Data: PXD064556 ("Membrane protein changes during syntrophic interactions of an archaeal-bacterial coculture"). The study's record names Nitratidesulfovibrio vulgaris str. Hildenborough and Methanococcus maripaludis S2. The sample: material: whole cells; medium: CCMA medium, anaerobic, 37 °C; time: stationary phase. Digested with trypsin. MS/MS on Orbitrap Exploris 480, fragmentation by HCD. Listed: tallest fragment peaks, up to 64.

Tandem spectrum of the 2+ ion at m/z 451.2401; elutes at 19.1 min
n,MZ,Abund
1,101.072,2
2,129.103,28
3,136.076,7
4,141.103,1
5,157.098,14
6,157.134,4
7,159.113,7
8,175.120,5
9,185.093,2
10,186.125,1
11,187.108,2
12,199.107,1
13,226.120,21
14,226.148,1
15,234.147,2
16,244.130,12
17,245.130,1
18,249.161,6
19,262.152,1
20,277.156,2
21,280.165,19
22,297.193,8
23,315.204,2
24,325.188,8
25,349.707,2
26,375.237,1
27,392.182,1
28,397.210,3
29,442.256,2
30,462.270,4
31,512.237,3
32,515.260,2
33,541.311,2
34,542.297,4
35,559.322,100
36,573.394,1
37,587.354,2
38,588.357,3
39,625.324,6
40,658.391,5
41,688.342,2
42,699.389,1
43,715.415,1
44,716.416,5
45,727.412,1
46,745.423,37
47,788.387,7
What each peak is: 234.147 -> y2 | 397.210 -> y3 | 512.237 -> y4 | 625.324 -> y5 | 788.387 -> y6 | 277.156 -> b2 | 129.103 -> y1-H2O | 249.161 -> a2 | 136.076 -> imm(Y)
Top hit: IYIDYSK
P(correct): 0.65
Not ruled out: LYIDYSK [0.25]
The I/L forms fit the peaks equally well.
Probable co-eluting peptide: GVSVPSISR, 2+, precursor 451.26. Ions: 157.098 -> b2 | 175.120 -> y1 | 244.130 -> b3 | 262.152 -> y2 | 375.237 -> y3 | 462.270 -> y4 | 559.322 -> y5 | 658.391 -> y6 | 745.423 -> y7